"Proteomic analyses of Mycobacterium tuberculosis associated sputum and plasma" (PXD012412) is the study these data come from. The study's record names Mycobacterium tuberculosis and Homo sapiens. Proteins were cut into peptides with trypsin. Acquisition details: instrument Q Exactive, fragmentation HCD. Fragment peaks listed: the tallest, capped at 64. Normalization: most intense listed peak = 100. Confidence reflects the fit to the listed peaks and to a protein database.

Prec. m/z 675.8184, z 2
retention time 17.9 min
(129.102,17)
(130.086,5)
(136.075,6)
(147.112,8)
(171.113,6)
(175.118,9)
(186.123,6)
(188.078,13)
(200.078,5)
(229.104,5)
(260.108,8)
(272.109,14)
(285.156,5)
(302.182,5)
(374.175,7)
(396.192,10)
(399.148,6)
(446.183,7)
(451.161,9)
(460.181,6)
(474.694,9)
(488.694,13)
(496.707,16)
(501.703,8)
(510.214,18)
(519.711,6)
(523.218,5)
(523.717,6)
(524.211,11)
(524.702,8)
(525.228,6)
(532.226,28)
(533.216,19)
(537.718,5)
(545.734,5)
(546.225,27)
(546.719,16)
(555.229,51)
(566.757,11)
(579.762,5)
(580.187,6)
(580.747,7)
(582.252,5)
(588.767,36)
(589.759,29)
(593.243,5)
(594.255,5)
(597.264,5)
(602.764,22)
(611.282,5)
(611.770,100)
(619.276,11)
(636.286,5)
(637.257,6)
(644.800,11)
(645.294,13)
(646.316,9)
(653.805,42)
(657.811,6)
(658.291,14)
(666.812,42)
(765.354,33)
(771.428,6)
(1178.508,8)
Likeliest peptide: LGNQEPGGQTALK plus a calcium ion in place of two protons (+37.947 Da), site not determined - 40% or none of these - 60%
Measured neutral mass: 1349.622 Da
Fragment annotation:
129.102,y1-H2O
130.086,y1-NH3
147.112,y1
171.113,b2
285.156,b3
396.192,b4-NH3
525.228,y10-NH3^2
582.252,y11-NH3^2
619.276,y12^2
666.812,parent-H2O^2
771.428,y8